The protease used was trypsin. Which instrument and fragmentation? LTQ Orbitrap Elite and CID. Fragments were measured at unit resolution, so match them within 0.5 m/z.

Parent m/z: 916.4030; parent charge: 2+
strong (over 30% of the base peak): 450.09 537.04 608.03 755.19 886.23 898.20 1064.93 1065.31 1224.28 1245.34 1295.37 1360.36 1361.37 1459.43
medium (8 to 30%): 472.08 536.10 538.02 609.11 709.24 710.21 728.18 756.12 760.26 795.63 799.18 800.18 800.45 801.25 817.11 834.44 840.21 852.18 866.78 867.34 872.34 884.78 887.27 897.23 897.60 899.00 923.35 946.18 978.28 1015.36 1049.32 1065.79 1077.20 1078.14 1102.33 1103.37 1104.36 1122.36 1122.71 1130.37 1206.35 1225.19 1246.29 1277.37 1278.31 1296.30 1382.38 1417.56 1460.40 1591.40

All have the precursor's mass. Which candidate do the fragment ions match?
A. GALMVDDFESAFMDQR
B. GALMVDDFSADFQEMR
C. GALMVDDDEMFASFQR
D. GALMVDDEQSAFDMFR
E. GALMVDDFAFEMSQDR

C; GALMVDDDEMFASFQR.

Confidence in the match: 99%
Peak identities:
ion	m/z
y3	450.09
b5	472.08
y4	537.04
y4 M+1	538.02
y5	608.03
y5 M+1	609.11
y6	755.19
y6 M+1	756.12
y13++	795.63
b8-H2O	799.18
b8	817.11
y14++	852.18
y7	886.23
y7 M+1	887.27
b9	946.18
y8	1015.36
b10	1077.20
b10 M+1	1078.14
y9	1130.37
b11-H2O	1206.35
b11	1224.28
b11 M+1	1225.19
y10	1245.34
y10 M+1	1246.29
b12-H2O	1277.37
b12-H2O M+1	1278.31
b12	1295.37
b12 M+1	1296.30
y11	1360.36
y11 M+1	1361.37
b13	1382.38
y12	1459.43
y12 M+1	1460.40